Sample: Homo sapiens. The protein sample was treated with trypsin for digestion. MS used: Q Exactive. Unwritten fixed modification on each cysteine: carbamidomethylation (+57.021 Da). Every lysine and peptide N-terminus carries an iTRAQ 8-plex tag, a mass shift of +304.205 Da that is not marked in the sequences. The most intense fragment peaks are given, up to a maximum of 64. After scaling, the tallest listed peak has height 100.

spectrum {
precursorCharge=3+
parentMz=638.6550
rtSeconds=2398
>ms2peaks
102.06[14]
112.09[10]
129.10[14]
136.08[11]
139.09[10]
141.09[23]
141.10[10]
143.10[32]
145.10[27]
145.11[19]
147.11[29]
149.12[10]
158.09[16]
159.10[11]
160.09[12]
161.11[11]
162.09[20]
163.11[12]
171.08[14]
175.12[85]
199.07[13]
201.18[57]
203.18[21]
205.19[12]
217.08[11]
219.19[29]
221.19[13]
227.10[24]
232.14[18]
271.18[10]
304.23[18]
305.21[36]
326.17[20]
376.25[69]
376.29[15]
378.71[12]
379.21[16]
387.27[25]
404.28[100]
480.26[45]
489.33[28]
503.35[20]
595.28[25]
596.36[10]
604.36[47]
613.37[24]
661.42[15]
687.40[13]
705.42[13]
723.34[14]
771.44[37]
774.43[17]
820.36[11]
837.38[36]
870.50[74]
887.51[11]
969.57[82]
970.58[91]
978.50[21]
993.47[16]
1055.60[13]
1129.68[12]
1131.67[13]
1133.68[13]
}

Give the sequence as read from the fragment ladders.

Precursor record: m/z 638.6550 | charge 3+ | neutral mass 1912.943 Da.

The y ladder begins at 19.018 (water plus a proton) and is read from the C-terminus:
y1 175.12: +156.10 = R
y2 232.14: +57.02 = G
y3 379.21: +147.07 = F
y4 480.26: +101.05 = T
y5 595.28: +115.02 = D
y6 723.34: +128.06 = Q
y7 837.38: +114.04 = N
y(n) 993.47: +156.09 = a gap that fits R, or G + V (order open)
Going from the last y ion to the whole peptide (MH+): 920.48 = a stretch of undetermined residues

b ions read from the N-terminal end; the starting point is a proton (1.007):
b1 376.25: +375.24 = A with the terminal +304.21
b2 489.33: +113.08 = L/I
b3 604.36: +115.03 = D
b(n) 978.50: +374.14 = a stretch of undetermined residues

The complement of y 993.47 lies 317.13 from b 604.36: a gap that fits M + W (order open)
The complement of y 993.47 lies 57.01 from b 978.50: G
The complement of y 837.38 lies 99.08 from b 978.50: V

The steps fix ALD[317.13]GVNQDTFGR, where a mass stands for residues that they leave open. Any L could be I.

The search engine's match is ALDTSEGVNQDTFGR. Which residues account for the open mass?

The gap of 317.13 is TSE, calculated 317.122.
Total: 1912.943 Da calculated, 1912.943 Da from the precursor.

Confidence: very high, 99%
Matched peaks: Imm-E = 102.06, Imm-R-NH3 = 112.09, y1-NH3+ = 158.09, y1+ = 175.12, y2+ = 232.14, b1+ = 376.25, y3+ = 379.21, y4+ = 480.26, b2+ = 489.33, y5+ = 595.28, b3+ = 604.36, b4-H2O+ = 687.40, y6+ = 723.34, b5-H2O+ = 774.43, y7-NH3+ = 820.36, y7+ = 837.38, b7+ = 978.50, y9+ = 993.47